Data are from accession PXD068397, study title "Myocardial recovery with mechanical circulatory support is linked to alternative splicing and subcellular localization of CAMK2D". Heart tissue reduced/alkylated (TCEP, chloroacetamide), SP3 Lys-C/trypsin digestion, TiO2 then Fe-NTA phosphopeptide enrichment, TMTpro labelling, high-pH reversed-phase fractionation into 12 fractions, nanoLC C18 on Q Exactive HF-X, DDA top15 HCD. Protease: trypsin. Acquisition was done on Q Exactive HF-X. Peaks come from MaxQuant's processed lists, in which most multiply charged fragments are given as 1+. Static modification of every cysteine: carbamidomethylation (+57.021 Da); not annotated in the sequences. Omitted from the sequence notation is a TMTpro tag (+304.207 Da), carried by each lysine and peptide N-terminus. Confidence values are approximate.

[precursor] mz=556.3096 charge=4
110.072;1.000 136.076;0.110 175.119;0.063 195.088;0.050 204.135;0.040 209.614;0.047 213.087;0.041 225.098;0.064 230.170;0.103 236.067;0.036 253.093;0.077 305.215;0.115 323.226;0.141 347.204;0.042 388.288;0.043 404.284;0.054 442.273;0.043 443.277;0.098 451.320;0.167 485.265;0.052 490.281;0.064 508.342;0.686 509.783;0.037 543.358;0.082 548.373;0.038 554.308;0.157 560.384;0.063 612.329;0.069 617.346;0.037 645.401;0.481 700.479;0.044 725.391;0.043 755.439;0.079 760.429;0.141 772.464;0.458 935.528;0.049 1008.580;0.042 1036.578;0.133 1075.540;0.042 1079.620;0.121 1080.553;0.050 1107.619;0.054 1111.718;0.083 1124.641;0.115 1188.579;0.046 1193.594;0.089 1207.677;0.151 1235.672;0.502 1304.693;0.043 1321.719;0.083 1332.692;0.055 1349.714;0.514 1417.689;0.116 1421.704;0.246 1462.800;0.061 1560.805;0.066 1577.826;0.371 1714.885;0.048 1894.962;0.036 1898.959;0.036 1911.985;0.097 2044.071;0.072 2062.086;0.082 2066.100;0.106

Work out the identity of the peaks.
- y1 +K, 451.32
- y2 +G, 508.34
- y3 +H, 645.40
- y4 +D, 760.43
- b1 +V, 404.28
- b2 +R, 560.38
- b4 +PD, 772.46
- b5 +Y, 935.53
- b6 +T, 1036.58
- b7 +A, 1107.62
- b7(2+), 554.31
- b8 +Q, 1235.67
- b9 +N, 1349.71
- b10 +L, 1462.80
- b11 +D, 1577.83
- b12 +H, 1714.89
- b2-NH3, 543.36
- b4-NH3, 755.44
- b6-H2O(2+), 509.78
- b9-NH3, 1332.69
- b11-NH3, 1560.81
- a6, 1008.58
- a7, 1079.62
- a8, 1207.68
- a9, 1321.72
- int. HG, 195.09
- int. PD, 213.09
- int. DH-CO, 225.10
- int. DH, 253.09
- immonium H, 110.07
- immonium Y, 136.08
- intact tag, 305.22

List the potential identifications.
VRPDYTAQNLDHGK (confidence 99%)